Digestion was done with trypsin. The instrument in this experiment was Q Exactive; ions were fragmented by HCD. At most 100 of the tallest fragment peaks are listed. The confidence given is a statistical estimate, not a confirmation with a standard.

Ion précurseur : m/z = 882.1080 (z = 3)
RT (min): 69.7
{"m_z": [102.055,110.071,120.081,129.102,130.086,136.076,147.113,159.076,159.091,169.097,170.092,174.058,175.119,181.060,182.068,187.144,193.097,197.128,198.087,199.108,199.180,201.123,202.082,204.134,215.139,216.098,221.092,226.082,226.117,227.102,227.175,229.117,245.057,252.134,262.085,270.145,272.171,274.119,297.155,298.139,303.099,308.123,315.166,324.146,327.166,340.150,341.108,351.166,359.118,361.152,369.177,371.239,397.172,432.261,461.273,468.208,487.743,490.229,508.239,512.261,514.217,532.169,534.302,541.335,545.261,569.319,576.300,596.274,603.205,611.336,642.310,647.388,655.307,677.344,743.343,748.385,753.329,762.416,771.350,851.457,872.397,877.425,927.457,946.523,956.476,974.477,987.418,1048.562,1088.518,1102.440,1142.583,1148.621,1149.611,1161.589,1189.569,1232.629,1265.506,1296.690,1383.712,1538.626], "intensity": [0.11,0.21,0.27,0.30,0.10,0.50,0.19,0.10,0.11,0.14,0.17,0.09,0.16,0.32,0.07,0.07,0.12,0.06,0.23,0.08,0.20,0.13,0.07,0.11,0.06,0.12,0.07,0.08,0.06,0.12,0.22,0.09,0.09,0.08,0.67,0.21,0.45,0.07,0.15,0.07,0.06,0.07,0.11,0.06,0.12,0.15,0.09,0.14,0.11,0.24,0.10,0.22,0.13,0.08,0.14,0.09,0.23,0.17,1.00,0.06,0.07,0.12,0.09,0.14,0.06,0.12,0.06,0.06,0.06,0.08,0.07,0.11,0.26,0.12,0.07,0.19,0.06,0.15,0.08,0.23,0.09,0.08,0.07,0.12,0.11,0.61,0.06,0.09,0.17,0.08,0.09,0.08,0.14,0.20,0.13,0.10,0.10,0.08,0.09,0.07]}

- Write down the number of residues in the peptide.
  Peptide length = 24 residues.

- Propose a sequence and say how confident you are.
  {"NM[Oxidation]VFNLHVGISNLTNPEATDKEGK": 0.99}

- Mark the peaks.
  102.055 = imm(E), 110.071 = imm(H), 120.081 = imm(F), 129.102 = y1-18, 130.086 = y1-17, 147.113 = y1, 198.087 = b2-64, 204.134 = y2, 245.057 = b2-17, 262.085 = b2, 297.155 = b3-64, 298.139 = PEA internal, 315.166 = y3-18, 361.152 = b3, 461.273 = y4, 487.743 = y9^2+, 512.261 = FNLH internal, 514.217 = PEATD internal, 576.300 = y5, 642.310 = PEATDK internal, 677.344 = y6, 748.385 = y7, 872.397 = b7, 877.425 = y8, 956.476 = y9-18, 974.477 = y9, 1088.518 = y10, 1142.583 = y21^2+, 1189.569 = y11

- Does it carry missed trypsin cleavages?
  It contains 1, located after K21.

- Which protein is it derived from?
  FACT complex subunit spt16 (dre4, Q8IRG6), residues 375 to 398.

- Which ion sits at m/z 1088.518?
  The ion y10 accounts for m/z 1088.518: the last 10 residues (NPEATDKEGK), charge 1+.

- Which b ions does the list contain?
  b2, b3 and b7.